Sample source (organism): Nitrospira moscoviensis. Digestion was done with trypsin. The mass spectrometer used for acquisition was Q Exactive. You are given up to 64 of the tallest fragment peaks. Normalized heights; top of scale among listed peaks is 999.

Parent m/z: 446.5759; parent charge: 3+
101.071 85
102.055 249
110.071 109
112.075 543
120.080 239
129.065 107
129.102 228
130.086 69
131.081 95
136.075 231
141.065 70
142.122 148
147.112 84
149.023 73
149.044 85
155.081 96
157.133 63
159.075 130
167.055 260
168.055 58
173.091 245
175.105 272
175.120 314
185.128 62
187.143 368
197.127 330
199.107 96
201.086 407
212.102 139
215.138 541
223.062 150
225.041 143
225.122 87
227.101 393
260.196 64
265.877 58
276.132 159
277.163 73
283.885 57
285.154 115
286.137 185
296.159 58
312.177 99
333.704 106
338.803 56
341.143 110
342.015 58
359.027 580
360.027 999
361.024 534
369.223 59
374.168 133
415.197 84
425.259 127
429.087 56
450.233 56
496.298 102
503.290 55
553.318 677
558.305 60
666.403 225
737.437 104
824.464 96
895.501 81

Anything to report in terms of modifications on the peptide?
No reportable modification.

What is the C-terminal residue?
Arginine, symbol R.

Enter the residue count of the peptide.
Residues: 13.

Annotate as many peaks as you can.
- 175.120: y1
- 312.177: y2
- 425.259: y3
- 496.298: y4
- 553.318: y5
- 277.163: y5^2
- 666.403: y6
- 333.704: y6^2
- 737.437: y7
- 369.223: y7^2
- 824.464: y8
- 895.501: y9
- 225.122: b2-18
- 296.159: b3-18
- 102.055: a1
- 215.138: a2
- 110.071: imm(H)

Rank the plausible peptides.
ELAEASALGALHR, probability 0.99

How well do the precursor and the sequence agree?
That is an error of -3.0 ppm, since the calculated m/z is 446.5772.

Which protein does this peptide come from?
histidine kinase (NITMOv2_3991, A0A0K2GHE1), residues 133 to 145.